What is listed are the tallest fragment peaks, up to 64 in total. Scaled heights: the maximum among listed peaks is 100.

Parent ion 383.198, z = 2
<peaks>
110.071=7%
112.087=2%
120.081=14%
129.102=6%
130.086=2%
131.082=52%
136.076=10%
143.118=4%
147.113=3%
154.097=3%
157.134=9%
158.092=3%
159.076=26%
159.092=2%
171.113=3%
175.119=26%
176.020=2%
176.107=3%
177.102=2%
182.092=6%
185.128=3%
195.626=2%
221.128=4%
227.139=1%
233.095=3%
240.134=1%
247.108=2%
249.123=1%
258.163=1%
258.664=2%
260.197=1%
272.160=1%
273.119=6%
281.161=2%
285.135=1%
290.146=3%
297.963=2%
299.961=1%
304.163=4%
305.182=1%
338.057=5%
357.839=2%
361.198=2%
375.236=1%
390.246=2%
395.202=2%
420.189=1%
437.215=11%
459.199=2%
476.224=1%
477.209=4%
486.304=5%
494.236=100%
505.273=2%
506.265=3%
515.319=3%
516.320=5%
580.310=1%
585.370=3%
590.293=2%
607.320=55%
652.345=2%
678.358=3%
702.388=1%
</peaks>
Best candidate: SAIGFDR
Est. probability: 99%
Modifications: none | Elemental formula: C33H52N10O11 | Calculated mass: 764.3817 Da | Share of listed intensity explained: 75% | Backbone bonds with an ion: 6 of 6 | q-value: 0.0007
Fragment annotation: 112.087 is imm. R-NH3, 120.081 is imm. F, 131.082 is a2, 143.118 is int. IG-CO, 157.134 is int. AI-CO, 158.092 is y1-NH3, 159.076 is b2, 171.113 is int. IG, 175.119 is y1, 185.128 is int. AI, 272.160 is b3, 273.119 is y2-NH3, 290.146 is y2, 304.163 is y5²⁺, 420.189 is y3-NH3, 437.215 is y3, 476.224 is y4-H2O, 477.209 is y4-NH3, 494.236 is y4, 590.293 is y5-NH3, 607.320 is y5, 678.358 is y6

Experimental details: Cleaved with trypsin. The instrument in this experiment was Orbitrap Exploris 480; ions were fragmented by HCD.